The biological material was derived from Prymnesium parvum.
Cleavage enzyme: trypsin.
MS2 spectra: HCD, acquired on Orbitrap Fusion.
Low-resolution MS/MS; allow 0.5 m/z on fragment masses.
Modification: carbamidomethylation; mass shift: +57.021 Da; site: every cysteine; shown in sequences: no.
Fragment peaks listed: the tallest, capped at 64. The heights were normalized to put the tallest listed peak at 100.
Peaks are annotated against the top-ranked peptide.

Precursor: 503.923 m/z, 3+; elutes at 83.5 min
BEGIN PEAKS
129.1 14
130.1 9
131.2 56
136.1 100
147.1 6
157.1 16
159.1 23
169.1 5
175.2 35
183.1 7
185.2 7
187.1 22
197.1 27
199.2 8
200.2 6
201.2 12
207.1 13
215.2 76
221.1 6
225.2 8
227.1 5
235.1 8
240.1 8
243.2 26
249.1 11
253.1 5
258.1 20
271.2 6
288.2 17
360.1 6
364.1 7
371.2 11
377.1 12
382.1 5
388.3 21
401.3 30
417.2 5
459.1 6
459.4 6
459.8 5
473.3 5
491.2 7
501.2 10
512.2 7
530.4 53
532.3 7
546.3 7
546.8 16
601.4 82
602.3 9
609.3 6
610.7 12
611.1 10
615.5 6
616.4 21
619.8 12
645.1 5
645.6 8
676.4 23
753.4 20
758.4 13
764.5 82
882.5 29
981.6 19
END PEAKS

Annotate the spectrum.
131.2: a2; 157.1: y1-H2O; 159.1: b2; 175.2: y1; 201.2: b4++; 371.2: y3-NH3; 377.1: y6++; 388.3: y3; 401.3: b4; 501.2: y4 or a5; 512.2: b5-NH3; 546.3: y9-H2O++; 611.1: y10-H2O++; 616.4: y5; 619.8: y10++; 676.4: y11++; 753.4: y6; 882.5: y7; 981.6: y8

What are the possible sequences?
{"SAIEQVEHDLNVR": "confident"}

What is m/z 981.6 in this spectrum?
At m/z 981.6 the ion is y8, which denotes the last 8 residues (VEHDLNVR), charge 1+.

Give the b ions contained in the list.
b2 and b4.